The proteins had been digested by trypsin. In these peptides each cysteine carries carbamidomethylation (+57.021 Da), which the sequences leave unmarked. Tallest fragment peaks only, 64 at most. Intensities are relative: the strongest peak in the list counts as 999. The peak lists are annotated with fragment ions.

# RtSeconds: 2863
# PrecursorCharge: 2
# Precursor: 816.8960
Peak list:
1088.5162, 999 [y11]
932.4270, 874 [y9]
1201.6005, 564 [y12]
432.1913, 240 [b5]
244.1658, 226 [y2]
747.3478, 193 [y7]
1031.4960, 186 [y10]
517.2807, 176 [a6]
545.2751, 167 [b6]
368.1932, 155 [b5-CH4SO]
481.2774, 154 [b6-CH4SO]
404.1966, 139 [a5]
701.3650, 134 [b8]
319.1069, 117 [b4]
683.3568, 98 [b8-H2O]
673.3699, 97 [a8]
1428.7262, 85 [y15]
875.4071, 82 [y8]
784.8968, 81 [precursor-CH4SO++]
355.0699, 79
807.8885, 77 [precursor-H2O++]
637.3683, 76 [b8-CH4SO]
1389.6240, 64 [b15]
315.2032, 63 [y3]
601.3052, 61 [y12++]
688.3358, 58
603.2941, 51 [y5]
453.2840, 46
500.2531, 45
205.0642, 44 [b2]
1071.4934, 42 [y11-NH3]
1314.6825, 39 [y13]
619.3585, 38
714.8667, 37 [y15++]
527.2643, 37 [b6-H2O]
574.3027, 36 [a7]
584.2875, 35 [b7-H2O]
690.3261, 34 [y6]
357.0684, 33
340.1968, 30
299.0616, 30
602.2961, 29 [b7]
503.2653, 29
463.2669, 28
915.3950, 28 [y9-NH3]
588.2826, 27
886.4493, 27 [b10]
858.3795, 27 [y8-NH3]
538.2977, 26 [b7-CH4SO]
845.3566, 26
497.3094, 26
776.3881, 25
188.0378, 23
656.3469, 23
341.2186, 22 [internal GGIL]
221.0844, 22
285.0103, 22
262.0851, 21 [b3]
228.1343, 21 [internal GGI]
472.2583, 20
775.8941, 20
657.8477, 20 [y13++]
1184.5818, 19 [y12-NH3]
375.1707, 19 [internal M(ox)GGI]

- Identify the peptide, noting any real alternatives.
    GM(ox)GGILGVGQGSCQAPK [99%]

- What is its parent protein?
  Probable cytosol aminopeptidase (pepA, A0A916NZ26), residues 226 to 242.

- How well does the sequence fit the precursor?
  m/z (calc) = 816.8953; error = +0.9 ppm.

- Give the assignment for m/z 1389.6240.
  The ion b15 accounts for m/z 1389.6240: the first 15 residues (GMGGILGVGQGSCQA), charge 1+.

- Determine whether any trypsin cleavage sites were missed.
  Missed sites: 0.